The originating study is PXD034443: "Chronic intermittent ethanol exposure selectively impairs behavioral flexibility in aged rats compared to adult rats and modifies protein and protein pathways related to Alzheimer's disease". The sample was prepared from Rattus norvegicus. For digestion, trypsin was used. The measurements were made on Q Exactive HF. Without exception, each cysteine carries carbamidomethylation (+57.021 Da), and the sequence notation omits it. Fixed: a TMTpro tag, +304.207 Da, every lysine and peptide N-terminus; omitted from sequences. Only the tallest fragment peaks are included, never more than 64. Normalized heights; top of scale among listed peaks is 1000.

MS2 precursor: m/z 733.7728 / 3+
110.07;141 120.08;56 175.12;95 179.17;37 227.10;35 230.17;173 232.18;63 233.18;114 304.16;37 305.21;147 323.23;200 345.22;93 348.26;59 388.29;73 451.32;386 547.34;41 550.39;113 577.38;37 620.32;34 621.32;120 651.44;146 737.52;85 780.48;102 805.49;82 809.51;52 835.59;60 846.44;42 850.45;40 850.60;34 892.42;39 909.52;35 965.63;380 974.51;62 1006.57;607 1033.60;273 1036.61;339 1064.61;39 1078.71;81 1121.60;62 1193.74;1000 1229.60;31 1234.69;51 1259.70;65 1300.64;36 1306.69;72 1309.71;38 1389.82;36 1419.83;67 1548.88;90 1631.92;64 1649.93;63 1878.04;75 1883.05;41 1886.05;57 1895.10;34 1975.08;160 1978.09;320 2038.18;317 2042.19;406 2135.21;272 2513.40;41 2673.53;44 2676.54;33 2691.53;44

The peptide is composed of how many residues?
Residue count: 11.

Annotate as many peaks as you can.
227.10 internal-PE, 305.21 tag ion, 451.32 y1, 550.39 y2, 651.44 y3, 737.52 b1, 780.48 y4, 850.60 b2, 909.52 y5, 965.63 b3, 1006.57 y6, 1078.71 b4, 1121.60 y7, 1193.74 b5, 1234.69 y8, 1419.83 b7, 1548.88 b8, 1631.92 b9-H2O, 1649.93 b9

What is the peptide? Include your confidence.
KIDIDPEETVK
Probability correct: 99%